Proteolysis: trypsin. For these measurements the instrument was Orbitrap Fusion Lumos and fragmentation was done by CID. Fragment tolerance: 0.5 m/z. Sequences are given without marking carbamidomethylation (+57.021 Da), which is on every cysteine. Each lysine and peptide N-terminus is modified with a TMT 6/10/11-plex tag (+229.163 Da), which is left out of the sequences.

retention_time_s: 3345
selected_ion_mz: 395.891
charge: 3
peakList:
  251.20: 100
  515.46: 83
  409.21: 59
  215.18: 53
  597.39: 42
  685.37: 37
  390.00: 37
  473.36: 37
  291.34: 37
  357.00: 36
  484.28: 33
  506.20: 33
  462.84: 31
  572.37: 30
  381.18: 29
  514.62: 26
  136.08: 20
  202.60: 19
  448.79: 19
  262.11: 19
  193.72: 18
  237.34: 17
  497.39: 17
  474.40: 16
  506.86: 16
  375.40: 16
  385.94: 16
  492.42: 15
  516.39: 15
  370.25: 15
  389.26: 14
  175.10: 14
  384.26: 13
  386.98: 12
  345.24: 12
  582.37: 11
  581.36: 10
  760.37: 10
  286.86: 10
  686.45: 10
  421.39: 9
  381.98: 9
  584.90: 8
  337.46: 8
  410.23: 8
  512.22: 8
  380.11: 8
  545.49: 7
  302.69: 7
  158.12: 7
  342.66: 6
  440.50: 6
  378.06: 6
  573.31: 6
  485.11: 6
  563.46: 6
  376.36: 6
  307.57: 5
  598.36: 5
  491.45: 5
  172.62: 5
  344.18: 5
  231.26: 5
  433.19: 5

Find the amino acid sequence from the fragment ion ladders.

With a charge of 3+, the precursor at m/z 395.891 amounts to 1184.651 Da as a neutral molecule.

Beginning at water plus a proton (19.018), read the y ions from the C-terminus:
y1 175.10: +156.08 = R
y2 262.11: +87.01 = S
y3 409.21: +147.10 = F
y4 572.37: +163.16 = Y
y5 685.37: +113.00 = L/I
Between the last y ion and the whole peptide (MH+): 500.29 = a gap that may be D + R, after taking off the terminal +229.16 (this step gives no order)

From these steps alone: <500.29>LYFSR. I and L are not distinguished.

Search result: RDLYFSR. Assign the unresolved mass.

500.29: (tmt)-RD, 500.291 by calculation
The peptide's calculated mass is 1184.650 Da.

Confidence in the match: firm
Assigned peaks: 136.08 is imm. Y, 158.12 is y1-NH3, 175.10 is y1, 193.72 is b1^2+, 251.20 is b2^2+, 262.11 is y2, 286.86 is y4^2+, 389.26 is b4^2+, 390.00 is parent-H2O^3+, 409.21 is y3, 410.23 is y3 M+1, 462.84 is b5^2+, 473.36 is a2, 484.28 is b2-NH3, 485.11 is b2-NH3 M+1, 497.39 is b6-H2O^2+, 506.20 is b6^2+, 572.37 is y4, 573.31 is y4 M+1, 597.39 is b3-NH3, 598.36 is b3-NH3 M+1, 685.37 is y5, 686.45 is y5 M+1